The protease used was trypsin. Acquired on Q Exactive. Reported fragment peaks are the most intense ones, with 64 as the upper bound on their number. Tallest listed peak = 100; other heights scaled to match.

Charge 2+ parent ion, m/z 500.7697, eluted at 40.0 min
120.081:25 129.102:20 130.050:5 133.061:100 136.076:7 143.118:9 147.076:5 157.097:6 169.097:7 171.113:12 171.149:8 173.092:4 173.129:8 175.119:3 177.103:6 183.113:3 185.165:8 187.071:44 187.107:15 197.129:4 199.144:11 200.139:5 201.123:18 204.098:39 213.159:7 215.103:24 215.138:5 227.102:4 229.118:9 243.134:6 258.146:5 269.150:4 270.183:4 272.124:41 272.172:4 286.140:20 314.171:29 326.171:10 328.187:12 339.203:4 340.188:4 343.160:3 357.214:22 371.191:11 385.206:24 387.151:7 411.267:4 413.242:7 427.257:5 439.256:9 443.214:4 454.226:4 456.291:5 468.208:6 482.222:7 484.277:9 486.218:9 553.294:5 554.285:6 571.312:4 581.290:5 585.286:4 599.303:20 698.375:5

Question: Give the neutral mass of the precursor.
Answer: First m/z − 1.00728, then × 2: 999.525 Da.

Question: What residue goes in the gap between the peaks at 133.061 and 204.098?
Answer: gap=71.037; residue=alanine (A); residue mass=71.037

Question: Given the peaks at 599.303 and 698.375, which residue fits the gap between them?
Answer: The distance between the peaks is 99.072, which fits the residue mass of valine (V), 99.068.

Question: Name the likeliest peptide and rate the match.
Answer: VGDIVDVVAN
Reliability: 99%
Lower-ranked matches: none found

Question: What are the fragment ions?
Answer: 133.061 [y1] | 204.098 [y2] | 157.097 [b2] | 272.124 [b3] | 385.206 [b4] | 484.277 [b5] | 599.303 [b6] | 698.375 [b7] | 187.071 [y2-NH3] | 286.140 [y3-NH3] | 581.290 [b6-H2O] | 129.102 [a2] | 357.214 [a4] | 571.312 [a6] | 143.118 [internal VA-CO] | 171.113 [internal VA] | 171.149 [internal VV-CO] | 185.165 [internal IV-CO] | 187.107 [internal VD-CO] | 199.144 [internal VV] | 201.123 [internal DI-CO] | 213.159 [internal IV] | 215.103 [internal VD] | 229.118 [internal DI] | 270.183 [internal VVA] | 314.171 [internal VDV] | 328.187 [internal DIV] | 413.242 [internal VDVV] | 427.257 [internal IVDV] | 443.214 [internal DIVD]

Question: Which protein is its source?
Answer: 60S ribosomal protein L21-A (AA0117_g11844, A0A177E366, Alternaria alternata), residues 36 to 45.

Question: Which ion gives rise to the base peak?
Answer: Ion y1 is the peak at m/z 133.061: the last residue (N), charge 1+.

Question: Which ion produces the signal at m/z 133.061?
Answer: The peak at m/z 133.061 comes from y1, that is, the last residue (N), charge 1+.